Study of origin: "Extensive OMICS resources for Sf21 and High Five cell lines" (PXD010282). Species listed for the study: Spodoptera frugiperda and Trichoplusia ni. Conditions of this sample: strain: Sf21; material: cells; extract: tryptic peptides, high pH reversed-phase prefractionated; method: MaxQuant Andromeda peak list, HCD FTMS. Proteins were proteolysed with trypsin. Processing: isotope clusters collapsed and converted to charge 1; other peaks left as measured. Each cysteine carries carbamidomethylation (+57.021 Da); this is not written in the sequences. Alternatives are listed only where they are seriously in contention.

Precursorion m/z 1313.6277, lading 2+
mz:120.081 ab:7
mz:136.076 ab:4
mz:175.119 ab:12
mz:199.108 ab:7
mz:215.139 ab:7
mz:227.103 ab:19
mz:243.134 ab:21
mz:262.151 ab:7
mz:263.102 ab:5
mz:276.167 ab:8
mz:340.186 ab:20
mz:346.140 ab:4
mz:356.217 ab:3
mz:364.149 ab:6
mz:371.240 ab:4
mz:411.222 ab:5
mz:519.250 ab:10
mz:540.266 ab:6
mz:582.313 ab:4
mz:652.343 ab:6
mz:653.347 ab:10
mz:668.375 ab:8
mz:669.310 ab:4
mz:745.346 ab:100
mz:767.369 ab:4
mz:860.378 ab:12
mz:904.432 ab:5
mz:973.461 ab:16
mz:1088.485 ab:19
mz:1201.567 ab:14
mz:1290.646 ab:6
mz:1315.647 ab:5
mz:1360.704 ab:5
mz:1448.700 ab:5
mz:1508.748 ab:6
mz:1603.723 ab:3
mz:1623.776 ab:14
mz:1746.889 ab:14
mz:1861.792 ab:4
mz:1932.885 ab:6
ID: IEIPELAEECQLIDLDPEQESR
Confidence: confident
Formula: C111H180N28O43S
Theoretical neutral mass: 2625.2480 Da
Matched intensity: 67%
Cleavages seen: 11 of 21
Observed mass: 2625.241 Da
Labelled peaks:
- y1, 175.119
- y2, 262.151
- y4, 519.250
- y6, 745.346
- y7, 860.378
- y8, 973.461
- y9, 1088.485
- y10, 1201.567
- b2, 243.134
- b3, 356.217
- b5, 582.313
- a2, 215.139
- internal-PE-28, 199.108
- internal-PE, 227.103
- internal-EIP, 340.186
- internal-PELA, 411.222
- internal-PELAE, 540.266
- internal-PELAEE, 669.310